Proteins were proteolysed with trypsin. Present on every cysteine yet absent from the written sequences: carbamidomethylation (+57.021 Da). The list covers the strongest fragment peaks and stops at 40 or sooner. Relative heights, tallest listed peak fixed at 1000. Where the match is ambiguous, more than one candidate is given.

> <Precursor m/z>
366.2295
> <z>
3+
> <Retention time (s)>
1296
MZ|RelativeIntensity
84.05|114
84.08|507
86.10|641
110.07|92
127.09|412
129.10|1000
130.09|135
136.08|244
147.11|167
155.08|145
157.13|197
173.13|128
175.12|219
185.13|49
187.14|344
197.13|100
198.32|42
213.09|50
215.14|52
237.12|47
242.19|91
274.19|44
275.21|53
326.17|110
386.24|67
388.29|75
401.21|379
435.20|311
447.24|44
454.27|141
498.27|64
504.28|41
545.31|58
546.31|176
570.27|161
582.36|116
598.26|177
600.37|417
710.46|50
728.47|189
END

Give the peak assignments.
y1 +K: 147.11
y2 +K: 275.21
y3 +L: 388.29
y5 +PD: 600.37
y6 +K: 728.47
b2 +GP: 155.08
y1-H2O: 129.10
y1-NH3: 130.09
y5-H2O: 582.36
y6-H2O: 710.46
a2: 127.09
int(PDL): 326.17
int(IKPD): 454.27
immonium K-NH3: 84.08
immonium L/I: 86.10

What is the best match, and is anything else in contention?
GPTIKPDLKK (99%)
Probably mixed in: YRDYPPER (3+, m/z 365.85): y1 175.12, y3 401.21, b3 435.20, y4 498.27, b4 598.26